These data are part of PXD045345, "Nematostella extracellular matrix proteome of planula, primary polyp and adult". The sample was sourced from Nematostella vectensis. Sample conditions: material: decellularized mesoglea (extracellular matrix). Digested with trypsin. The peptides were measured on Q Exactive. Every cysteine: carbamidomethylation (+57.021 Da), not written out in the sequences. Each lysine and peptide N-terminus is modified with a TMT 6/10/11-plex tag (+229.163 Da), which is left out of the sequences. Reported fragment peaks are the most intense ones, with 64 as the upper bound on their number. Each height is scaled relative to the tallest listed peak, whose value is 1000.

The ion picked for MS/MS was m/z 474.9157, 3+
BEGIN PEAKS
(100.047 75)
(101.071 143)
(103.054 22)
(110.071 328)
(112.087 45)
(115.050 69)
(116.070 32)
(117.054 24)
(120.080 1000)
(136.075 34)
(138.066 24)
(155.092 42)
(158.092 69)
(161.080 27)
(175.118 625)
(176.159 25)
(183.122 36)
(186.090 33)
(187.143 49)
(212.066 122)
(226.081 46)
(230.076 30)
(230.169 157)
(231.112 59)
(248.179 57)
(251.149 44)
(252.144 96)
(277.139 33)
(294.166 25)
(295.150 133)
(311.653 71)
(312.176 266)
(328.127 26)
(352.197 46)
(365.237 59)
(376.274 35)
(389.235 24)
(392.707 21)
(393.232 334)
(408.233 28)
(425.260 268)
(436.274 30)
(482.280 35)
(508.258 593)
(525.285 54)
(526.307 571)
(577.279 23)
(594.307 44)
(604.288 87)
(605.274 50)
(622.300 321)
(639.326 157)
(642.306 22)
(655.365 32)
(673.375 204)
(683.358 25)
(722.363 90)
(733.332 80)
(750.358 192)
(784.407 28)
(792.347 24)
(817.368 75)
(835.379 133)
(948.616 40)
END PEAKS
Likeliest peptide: YDNQFTLHR (99%)
Mods: only the fixed ones; Elemental formula: C61[13C]4H96N17[15N]O18; Calculated monoisotopic mass: 1421.7255 Da; Error: -0.1 ppm; Intensity explained: 78%; From protein: Ig-like domain-containing protein (NEMVEDRAFT_v1g199615, A7RN90); Protein positions: 103-111
Peak annotations: 120.080: immonium F; 175.118: y1; 508.258: b2; 526.307: y4; 393.232: b1; 110.071: immonium H; 622.300: b3; 425.260: y3; 312.176: y2; 673.375: y5; 750.358: b4; 230.169: cleaved tag; 101.071: immonium Q; 295.150: y2-NH3; 722.363: a4; 604.288: b3-H2O; 733.332: b4-NH3; 158.092: y1-NH3; 365.237: a1; 605.274: b3-NH3; 352.197: int. TLH; 112.087: immonium R-NH3; 594.307: a3; 251.149: int. LH; 136.075: immonium Y; 655.365: y5-H2O; 230.076: int. DN; 784.407: y6-NH3; 408.233: y3-NH3; 294.166: y2-H2O; 392.707: y6-NH3++